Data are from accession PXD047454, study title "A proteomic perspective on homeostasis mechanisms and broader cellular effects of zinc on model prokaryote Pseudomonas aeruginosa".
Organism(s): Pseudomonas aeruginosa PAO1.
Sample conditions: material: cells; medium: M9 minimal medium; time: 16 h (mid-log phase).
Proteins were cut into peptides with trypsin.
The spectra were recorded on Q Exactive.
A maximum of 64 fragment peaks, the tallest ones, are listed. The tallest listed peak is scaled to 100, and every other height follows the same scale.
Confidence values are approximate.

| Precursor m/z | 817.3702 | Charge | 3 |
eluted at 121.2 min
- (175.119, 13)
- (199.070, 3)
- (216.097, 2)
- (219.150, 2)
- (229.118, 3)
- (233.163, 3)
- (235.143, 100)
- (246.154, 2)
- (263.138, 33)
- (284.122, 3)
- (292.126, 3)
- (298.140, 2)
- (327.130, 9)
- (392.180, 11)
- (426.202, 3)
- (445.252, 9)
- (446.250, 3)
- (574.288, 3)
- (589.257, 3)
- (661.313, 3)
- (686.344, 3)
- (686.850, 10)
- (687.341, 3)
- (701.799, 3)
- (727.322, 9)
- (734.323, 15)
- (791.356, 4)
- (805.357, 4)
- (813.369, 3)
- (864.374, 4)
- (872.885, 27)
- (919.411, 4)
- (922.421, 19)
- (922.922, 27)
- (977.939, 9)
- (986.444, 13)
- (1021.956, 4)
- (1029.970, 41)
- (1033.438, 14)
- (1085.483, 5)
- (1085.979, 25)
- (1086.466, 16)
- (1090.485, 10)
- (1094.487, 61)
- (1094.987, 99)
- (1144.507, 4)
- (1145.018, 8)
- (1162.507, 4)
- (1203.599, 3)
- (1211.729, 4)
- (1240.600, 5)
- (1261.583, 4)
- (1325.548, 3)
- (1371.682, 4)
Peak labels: none made
Candidates, best first: not identified
Measured neutral mass: 2449.089 Da